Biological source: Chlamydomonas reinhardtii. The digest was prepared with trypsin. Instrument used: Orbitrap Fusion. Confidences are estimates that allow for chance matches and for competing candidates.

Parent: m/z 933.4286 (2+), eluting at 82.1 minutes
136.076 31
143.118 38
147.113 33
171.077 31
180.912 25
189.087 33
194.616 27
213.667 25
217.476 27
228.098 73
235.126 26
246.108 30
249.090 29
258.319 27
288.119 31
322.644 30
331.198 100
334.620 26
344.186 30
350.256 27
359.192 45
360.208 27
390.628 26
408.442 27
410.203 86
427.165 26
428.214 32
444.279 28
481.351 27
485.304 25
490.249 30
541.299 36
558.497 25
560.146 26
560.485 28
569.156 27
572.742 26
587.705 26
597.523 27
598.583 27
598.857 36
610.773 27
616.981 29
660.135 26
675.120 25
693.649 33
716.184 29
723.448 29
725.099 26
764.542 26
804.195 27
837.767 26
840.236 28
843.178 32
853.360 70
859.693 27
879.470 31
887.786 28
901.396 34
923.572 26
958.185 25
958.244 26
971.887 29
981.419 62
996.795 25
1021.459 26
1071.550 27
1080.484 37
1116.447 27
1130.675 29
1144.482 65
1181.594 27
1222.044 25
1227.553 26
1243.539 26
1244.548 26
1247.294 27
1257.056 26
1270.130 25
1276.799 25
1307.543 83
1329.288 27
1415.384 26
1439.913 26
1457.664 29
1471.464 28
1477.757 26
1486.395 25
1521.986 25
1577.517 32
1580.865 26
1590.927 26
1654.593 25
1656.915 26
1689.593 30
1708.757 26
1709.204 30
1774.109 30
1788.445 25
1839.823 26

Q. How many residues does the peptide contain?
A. Residue count: 16.

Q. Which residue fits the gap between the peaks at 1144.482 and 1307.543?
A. Delta = 163.061; match: tyrosine (Y) (residue mass 163.063).

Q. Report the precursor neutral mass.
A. From (m/z − 1.00728) × 2 we get 1864.843 Da.

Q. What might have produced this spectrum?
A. STGISLYYQM(ox)TDDDLK [almost certain, 99%]

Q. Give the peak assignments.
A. immonium Y (136.08); y1+ (147.11); b2-H2O+ (171.08); b2+ (189.09); b3-H2O+ (228.10); b3+ (246.11); a4+ (331.20); b4+ (359.19); b5-H2O+ (428.21); y4+ (490.25); b6-H2O+ (541.30); y9++ (572.74); y7+ (853.36); y8+ (981.42); y9-CH4SO+ (1080.48); y9+ (1144.48); y10-CH4SO+ (1243.54); b11-NH3+ (1244.55); y10+ (1307.54)

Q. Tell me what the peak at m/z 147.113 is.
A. Ion: y1+. m/z: 147.113. Corresponds to the last residue (K), charge 1+.